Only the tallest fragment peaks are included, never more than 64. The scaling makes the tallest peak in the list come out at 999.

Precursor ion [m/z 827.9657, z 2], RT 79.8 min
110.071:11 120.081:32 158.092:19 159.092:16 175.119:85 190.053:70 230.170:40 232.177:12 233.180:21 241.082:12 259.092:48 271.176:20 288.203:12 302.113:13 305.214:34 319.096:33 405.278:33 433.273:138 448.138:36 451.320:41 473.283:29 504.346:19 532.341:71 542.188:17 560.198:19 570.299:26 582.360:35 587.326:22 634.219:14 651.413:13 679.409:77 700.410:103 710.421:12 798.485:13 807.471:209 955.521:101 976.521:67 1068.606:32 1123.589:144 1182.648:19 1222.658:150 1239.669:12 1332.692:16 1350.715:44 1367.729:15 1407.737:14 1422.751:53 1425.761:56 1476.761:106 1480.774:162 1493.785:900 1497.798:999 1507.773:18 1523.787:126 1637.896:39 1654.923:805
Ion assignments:
ion	m/z
F immonium	120.081
y1-NH3	158.092
y1	175.119
y2-NH3	271.176
y2	288.203
tag ion	305.214
a1	405.278
b1	433.273
y4	473.283
a2	504.346
b2	532.341
y5-NH3	570.299
y5	587.326
a3	651.413
b3	679.409
y6	700.410
b5	955.521
y8	976.521
b6	1068.606
y9	1123.589
b7	1182.648
y10	1222.658
b8	1239.669
b9	1367.729
p	1654.923
Possible peptides: {"(+304.21)-QVFFELNGQLR": 0.99}
Modifications: a TMTpro tag on the N-terminus; Chemical formula: C70[13C]7H120N18[15N]2O20; Calculated monoisotopic mass: 1653.9163 Da; Share of listed intensity explained: 39%; Backbone bonds with an ion: 9 of 10; Protein match: Pyruvate carboxylase, mitochondrial (Pc, P52873)

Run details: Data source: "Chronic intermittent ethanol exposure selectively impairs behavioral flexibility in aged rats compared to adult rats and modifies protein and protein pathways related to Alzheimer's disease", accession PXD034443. Taxon: Rattus norvegicus. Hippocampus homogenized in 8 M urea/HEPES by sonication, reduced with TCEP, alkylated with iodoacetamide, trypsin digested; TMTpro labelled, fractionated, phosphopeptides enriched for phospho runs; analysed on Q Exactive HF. Cleavage enzyme: trypsin. Analysis was carried out on Q Exactive HF.